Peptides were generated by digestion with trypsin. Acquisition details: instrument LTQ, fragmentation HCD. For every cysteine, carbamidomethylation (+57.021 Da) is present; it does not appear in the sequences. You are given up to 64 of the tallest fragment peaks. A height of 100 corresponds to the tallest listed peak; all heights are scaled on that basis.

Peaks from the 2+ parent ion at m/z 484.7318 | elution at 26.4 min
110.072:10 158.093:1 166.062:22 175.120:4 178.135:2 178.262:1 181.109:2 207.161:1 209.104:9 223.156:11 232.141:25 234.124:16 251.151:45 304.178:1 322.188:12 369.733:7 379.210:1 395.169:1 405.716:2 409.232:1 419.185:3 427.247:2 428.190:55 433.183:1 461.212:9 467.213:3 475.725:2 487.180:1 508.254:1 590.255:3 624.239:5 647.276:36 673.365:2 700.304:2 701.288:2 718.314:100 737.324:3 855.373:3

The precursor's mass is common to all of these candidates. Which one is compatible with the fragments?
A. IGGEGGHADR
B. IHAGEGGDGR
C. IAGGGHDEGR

Choose B, IHAGEGGDGR.

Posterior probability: 0.99
Identified fragments: 110.072 imm. H | 158.093 y1-NH3+ | 175.120 y1+ | 181.109 int HA-CO | 209.104 int HA | 223.156 a2+ | 232.141 y2+ | 251.151 b2+ | 304.178 b3-H2O+ | 322.188 b3+ | 379.210 b4+ | 395.169 int HAGE | 419.185 y9-H2O++ | 428.190 y9++ | 461.212 y5+ | 475.725 precursor-H2O++ | 508.254 b5+ | 590.255 y6+ | 647.276 y7+ | 700.304 y8-H2O+ | 701.288 y8-NH3+ | 718.314 y8+ | 737.324 b8+ | 855.373 y9+